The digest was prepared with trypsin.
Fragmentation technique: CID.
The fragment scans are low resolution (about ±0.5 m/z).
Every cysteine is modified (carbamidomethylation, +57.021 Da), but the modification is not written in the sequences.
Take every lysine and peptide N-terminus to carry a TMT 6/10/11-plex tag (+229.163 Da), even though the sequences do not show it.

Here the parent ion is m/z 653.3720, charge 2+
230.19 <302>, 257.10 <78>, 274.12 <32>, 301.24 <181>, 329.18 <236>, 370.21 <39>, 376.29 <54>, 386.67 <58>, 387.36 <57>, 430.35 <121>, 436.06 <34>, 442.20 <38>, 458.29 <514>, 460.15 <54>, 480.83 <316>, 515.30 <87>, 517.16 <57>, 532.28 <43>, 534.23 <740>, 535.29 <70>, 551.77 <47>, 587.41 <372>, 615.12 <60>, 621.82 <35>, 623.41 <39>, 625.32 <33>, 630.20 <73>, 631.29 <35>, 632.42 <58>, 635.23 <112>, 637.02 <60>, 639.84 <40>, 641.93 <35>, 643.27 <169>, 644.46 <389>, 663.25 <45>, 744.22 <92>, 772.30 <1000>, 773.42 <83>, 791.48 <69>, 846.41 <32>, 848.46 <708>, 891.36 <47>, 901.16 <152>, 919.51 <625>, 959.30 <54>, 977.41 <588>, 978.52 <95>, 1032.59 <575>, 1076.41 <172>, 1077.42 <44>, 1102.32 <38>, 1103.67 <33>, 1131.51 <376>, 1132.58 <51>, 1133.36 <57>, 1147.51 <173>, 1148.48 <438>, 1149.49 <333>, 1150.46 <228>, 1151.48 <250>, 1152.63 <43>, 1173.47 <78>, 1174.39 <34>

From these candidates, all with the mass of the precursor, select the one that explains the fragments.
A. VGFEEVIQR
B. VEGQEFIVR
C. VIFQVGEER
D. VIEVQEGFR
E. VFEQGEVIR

B. The matched b and y ions number 9 for A, 15 for B, 4 for C, 4 for D and 5 for E.

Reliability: almost certain, 99%
Annotation: 257.10 y2-NH3, 274.12 y2, 301.24 a1, 329.18 b1, 370.21 y3-NH3, 430.35 a2, 458.29 b2, 515.30 b3, 517.16 y4-NH3, 534.23 y4, 535.29 y4 isotope, 625.32 b4-H2O, 643.27 b4, 644.46 p-H2O 2+, 663.25 y5, 772.30 b5, 773.42 b5 isotope, 791.48 y6, 848.46 y7, 891.36 a6, 919.51 b6, 977.41 y8, 978.52 y8 isotope, 1032.59 b7, 1131.51 b8, 1132.58 b8 isotope